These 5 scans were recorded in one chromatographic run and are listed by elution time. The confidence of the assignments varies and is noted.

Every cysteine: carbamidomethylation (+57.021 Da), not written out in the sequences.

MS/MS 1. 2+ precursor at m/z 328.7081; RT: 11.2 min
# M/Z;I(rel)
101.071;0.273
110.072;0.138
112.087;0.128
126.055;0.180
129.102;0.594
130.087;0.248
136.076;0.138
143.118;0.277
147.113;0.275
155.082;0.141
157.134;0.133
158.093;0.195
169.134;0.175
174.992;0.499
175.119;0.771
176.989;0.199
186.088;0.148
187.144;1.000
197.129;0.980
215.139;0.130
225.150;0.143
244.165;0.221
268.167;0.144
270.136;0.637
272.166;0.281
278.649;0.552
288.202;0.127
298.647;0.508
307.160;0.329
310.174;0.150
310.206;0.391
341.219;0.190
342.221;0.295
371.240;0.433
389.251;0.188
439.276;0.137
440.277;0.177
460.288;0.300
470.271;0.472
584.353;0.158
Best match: no reliable match
Precursor neutral mass: 655.402 Da

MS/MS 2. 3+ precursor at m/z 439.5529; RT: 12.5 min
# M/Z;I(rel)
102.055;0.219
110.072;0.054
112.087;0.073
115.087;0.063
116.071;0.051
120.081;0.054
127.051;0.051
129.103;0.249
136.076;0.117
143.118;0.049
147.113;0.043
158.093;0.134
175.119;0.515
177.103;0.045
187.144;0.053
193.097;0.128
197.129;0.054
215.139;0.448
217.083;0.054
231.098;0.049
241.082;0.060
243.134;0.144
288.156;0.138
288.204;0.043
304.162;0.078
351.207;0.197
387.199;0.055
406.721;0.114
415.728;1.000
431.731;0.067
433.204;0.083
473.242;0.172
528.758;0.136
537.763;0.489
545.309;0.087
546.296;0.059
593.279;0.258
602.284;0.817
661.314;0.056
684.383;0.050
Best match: LEEDEREQLR
Certainty: very strong, 99%
Modifications: none | Precursor error: +0.0 ppm | Share of listed intensity explained: 74% | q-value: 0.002 | Precursor neutral mass: 1315.637 Da
Fragment annotation:
415.728	y6^2
602.284	y9^2
175.119	y1
537.763	y8^2
215.139	a2
593.279	y9-18^2
102.055	immonium E
351.207	y5^2
473.242	y7^2
243.134	b2
528.758	y8-18^2
158.093	y1-17
406.721	y6-18^2
545.309	y4
112.087	immonium R-17
684.383	y5-17
288.204	y2

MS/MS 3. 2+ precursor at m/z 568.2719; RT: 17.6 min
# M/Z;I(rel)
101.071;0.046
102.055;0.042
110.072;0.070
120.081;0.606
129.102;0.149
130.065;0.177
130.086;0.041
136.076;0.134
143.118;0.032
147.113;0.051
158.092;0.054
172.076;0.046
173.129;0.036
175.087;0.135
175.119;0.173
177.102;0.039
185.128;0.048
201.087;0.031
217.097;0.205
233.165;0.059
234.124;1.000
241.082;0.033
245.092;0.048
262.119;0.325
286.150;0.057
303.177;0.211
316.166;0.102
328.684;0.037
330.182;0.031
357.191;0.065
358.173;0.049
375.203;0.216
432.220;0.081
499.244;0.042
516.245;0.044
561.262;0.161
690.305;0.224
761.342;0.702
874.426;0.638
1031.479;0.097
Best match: NFLAEEEQR
Certainty: very strong, 99%
Modifications: none | Precursor error: -1.1 ppm | Share of listed intensity explained: 75% | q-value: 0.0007 | Precursor neutral mass: 1134.529 Da
Fragment annotation:
234.124	a2
761.342	y6
874.426	y7
120.081	immonium F
262.119	b2
690.305	y5
375.203	b3
303.177	y2
175.119	y1
561.262	y4
432.220	y3
357.191	b3-18
286.150	y2-17
158.092	y1-17
358.173	b3-17
245.092	b2-17
185.128	internal LA
101.071	immonium Q
102.055	immonium E
201.087	internal AE

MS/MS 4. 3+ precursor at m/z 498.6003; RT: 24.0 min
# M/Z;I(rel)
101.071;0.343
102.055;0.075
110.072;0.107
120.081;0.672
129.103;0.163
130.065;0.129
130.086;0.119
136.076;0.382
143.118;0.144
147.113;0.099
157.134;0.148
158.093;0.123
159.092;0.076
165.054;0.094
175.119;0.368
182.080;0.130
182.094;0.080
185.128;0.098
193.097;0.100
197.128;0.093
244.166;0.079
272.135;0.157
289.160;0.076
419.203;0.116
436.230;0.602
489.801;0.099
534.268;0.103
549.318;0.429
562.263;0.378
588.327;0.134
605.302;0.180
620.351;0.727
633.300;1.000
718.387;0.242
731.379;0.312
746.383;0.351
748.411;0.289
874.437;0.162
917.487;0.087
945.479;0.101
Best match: RFEEALQAIFNR
Certainty: very strong, 99%
Modifications: none | Precursor error: +0.3 ppm | Share of listed intensity explained: 78% | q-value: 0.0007 | Precursor neutral mass: 1492.779 Da
Fragment annotation:
633.300	b5
620.351	y5
120.081	immonium F
436.230	y3
549.318	y4
562.263	b4
175.119	y1
746.383	b6
101.071	immonium Q
731.379	y6-17
748.411	y6
718.387	a6
605.302	a5
874.437	b7
272.135	y2-17
157.134	internal AL-28
158.093	y1-17
419.203	y3-17
534.268	a4
945.479	b8
185.128	internal AL
917.487	a8
289.160	y2
102.055	immonium E

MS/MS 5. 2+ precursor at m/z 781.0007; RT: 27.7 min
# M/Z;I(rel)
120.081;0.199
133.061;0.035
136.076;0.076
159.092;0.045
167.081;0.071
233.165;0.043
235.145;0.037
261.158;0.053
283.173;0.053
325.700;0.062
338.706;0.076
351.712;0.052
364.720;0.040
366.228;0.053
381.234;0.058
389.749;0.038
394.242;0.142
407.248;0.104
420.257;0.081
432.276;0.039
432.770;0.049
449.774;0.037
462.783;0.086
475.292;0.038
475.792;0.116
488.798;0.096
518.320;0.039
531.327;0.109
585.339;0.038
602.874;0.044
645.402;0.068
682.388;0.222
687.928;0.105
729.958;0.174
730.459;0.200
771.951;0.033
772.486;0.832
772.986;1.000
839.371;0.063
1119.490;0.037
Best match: no reliable match
Precursor neutral mass: 1559.987 Da

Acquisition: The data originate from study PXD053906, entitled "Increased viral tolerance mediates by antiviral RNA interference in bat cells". The sample derives from Pteropus alecto. PaKi cells infected with SINV-GFP (MOI 0.5, 24 h); lysates immunoprecipitated with J2 anti-dsRNA or IgG on Protein A/G beads, eluted in SDS buffer; nanoLC-MS/MS on Easy-nLC 1000 with Q Exactive; label-free intensity quantification. Experimental condition: strain: PaKi (bat kidney cell line); material: cell lysate immunoprecipitate; treatment: Sindbis virus (SINV-GFP) infection; dose: MOI 0.5; time: 24 h post infection; extract: IgG control pull-down. Peptides were generated by digestion with trypsin. Peptides were fragmented with HCD and the spectra were recorded on Q Exactive HF.